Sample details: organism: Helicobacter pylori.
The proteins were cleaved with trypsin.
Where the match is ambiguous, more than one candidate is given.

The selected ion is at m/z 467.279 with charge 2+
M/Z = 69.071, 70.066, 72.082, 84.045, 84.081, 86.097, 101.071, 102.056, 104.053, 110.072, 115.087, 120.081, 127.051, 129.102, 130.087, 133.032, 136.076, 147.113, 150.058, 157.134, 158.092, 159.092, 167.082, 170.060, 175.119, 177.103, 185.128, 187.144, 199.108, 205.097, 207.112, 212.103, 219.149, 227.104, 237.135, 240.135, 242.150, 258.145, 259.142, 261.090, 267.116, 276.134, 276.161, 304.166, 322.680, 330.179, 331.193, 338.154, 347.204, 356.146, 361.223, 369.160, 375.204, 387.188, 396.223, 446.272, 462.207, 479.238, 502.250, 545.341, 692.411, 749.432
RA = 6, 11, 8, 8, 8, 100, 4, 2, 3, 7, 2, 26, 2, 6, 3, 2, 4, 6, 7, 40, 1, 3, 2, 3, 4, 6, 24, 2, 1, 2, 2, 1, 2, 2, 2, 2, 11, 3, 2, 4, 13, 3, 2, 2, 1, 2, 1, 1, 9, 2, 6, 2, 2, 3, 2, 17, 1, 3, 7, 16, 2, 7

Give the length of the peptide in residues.
Residues: 9.

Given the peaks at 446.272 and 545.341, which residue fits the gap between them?
Here the gap is 99.069, a match for valine (V) with its residue mass of 99.068.

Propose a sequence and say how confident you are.
IAGFVVATR - secure, 99%

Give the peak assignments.
175.119 y(1)+ +R | 347.204 y(3)+ +AT | 446.272 y(4)+ +V | 545.341 y(5)+ +V | 692.411 y(6)+ +F | 749.432 y(7)+ +G | 185.128 b(2)+ +IA | 242.150 b(3)+ +G | 158.092 y(1)-NH3+ | 259.142 y(2)-NH3+ | 330.179 y(3)-NH3+ | 157.134 a(2)+ | 177.103 int(GF-CO) | 205.097 int(GF) | 276.134 int(AGF) | 304.166 int(GFV) | 375.204 int(AGFV) | 72.082 imm(V) | 86.097 imm(L/I) | 120.081 imm(F)